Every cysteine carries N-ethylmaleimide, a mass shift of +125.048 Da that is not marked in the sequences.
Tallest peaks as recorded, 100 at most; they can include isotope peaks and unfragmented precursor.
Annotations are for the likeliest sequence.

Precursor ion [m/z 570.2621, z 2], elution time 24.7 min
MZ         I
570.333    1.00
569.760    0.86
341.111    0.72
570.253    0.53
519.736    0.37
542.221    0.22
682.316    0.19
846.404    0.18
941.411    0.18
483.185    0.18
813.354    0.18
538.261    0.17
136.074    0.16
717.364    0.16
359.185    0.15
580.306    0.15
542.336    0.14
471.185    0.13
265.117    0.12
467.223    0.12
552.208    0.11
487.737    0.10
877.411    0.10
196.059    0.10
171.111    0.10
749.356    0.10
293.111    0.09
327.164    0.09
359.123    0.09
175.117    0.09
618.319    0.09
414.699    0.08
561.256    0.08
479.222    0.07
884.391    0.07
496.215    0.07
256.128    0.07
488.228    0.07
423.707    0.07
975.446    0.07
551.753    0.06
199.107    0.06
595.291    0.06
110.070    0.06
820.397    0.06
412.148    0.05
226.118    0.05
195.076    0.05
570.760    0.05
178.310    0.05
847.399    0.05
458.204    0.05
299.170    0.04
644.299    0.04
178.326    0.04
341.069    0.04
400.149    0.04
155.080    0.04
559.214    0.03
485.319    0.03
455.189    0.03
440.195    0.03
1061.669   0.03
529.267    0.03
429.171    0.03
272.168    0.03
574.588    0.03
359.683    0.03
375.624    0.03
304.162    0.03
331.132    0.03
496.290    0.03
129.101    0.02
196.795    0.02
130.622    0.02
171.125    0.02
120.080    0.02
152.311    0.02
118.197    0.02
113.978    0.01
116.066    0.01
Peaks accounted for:
519.74 y10^2
682.32 y6
941.41 y9
813.35 y7
538.26 prec-64^2
487.74 y10-64^2
877.41 y9-64
171.11 a2
749.36 y7-64
327.16 b4
175.12 y1
618.32 y6-64
561.26 prec-18^2
884.39 y8
496.22 y4
256.13 b3
199.11 b2
820.40 y8-64
226.12 PGA internal
458.20 b5
299.17 a4
644.30 b7
440.20 b5-18
Best candidate: TPGAMSVSSM(ox)R
Est. probability: 0.99
Theoretical neutral mass: 1138.5111 Da
Error: -1.3 ppm
Intensity explained: 26%
Backbone bonds with an ion: 7 of 10
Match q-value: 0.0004
Another precursor seems to contribute: YEEHLYER/2 at m/z 569.76, with b2 293.11, y2 304.16, y3 467.22, b4 559.21, y4 580.31, y5 717.36, y6 846.40, y7 975.45

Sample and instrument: The study's record names Yarrowia lipolytica and Rhodotorula toruloides. The proteins underwent trypsin digestion. Fragmentation was done with HCD.